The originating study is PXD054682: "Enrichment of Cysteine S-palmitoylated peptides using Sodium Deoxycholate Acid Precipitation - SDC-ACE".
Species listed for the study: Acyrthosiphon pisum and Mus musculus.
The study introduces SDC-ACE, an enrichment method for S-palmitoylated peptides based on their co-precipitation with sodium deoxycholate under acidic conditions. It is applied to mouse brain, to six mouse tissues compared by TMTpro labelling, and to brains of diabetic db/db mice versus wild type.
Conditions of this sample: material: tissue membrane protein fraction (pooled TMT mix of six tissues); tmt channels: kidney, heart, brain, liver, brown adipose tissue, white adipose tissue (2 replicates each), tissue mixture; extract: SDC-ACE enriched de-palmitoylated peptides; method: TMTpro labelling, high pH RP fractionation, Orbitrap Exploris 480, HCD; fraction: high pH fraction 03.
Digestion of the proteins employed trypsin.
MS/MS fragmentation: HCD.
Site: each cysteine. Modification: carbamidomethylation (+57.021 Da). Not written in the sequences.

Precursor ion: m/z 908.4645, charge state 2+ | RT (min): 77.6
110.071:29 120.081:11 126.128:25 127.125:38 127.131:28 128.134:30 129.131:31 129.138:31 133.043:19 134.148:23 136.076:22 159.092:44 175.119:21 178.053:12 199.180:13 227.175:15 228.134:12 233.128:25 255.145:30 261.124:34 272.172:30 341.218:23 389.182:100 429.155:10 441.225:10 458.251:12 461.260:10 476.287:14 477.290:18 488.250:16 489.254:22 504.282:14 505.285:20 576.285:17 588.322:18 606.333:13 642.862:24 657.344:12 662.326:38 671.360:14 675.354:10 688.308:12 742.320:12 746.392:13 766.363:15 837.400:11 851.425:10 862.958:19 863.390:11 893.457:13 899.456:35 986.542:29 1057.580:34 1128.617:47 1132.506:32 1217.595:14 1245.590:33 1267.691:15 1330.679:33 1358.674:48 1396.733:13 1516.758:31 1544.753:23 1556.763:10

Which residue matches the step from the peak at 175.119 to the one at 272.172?
The gap amounts to 97.053; the matching residue is proline (P) at residue mass 97.053.

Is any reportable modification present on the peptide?
Yes, specifically acetylation on the N-terminus.

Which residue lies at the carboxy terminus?
R (arginine).

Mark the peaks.
133.043 immonium C(cam), 159.092 immonium W, 175.119 y1, 255.145 y2-NH3, 272.172 y2, 441.225 y3-NH3, 458.251 y3, 642.862 y12 2+, 688.308 b5, 742.320 b6-NH3, 899.456 prec-H2O 2+, 986.542 y9, 1057.580 y10, 1128.617 y11, 1132.506 b11, 1217.595 a12, 1245.590 b12, 1267.691 y12-NH3, 1330.679 a13, 1358.674 b13, 1396.733 y13-NH3, 1516.758 a14, 1544.753 b14, 1556.763 y14-NH3

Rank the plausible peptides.
[Acetyl]-SLCERAASGSALLWPR (confidence 0.99)

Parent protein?
Isoamyl acetate-hydrolyzing esterase 1 homolog (Iah1, Q9DB29, Mus musculus), residues 2 to 17.

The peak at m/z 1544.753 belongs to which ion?
At m/z 1544.753: b14, corresponding to the first 14 residues (SLCERAASGSALLW), charge 1+.

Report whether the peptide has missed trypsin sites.
Missed cleavages: 1; C-terminal to R5.